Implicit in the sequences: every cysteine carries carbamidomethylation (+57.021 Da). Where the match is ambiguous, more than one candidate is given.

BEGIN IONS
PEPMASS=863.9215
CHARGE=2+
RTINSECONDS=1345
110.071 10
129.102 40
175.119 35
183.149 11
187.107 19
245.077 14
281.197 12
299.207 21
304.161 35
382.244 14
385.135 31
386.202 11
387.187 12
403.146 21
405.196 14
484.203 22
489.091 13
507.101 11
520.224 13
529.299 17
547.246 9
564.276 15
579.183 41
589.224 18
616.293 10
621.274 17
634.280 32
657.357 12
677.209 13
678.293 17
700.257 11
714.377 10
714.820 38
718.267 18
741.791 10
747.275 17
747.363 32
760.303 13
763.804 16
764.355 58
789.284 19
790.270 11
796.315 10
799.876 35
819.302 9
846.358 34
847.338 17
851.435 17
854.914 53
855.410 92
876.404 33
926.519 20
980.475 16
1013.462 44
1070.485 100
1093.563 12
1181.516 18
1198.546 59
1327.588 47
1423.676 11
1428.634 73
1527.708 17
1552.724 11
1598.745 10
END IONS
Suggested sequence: KAVTEQGHELSNEER
How sure: secure, 99%
Modifications: none
Elemental formula: C70H115N23O28
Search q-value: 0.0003
Source protein: 14-3-3 protein beta/alpha (YWHAB, P68250)
Protein positions: 29-43
Species: Bos taurus
Observed mass: 1725.828 Da
Cleavage: one end was not made by the enzyme
Residues whose order the peaks leave open: N12-E13
Ions assigned:
  110.071 imm. H
  175.119 y1
  281.197 b3-H2O
  299.207 b3
  304.161 y2
  382.244 b4-H2O
  529.299 b5
  547.246 y4
  634.280 y5
  657.357 b6
  714.377 b7
  714.820 y12²⁺
  747.363 y6
  764.355 y13²⁺
  799.876 y14²⁺
  851.435 b8
  854.914 precursor-H2O²⁺
  855.410 precursor-NH3²⁺
  876.404 y7
  980.475 b9
  1013.462 y8
  1070.485 y9
  1093.563 b10
  1181.516 y10-NH3
  1198.546 y10
  1327.588 y11
  1423.676 b13
  1428.634 y12
  1527.708 y13
  1552.724 b14
  1598.745 y14

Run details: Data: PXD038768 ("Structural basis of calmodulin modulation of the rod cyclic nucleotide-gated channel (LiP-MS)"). The biological material was derived from Bos taurus. Sample details: material: rod outer segment membranes. The protease here was trypsin. The instrument was Orbitrap Exploris 480, and the fragmentation method was HCD.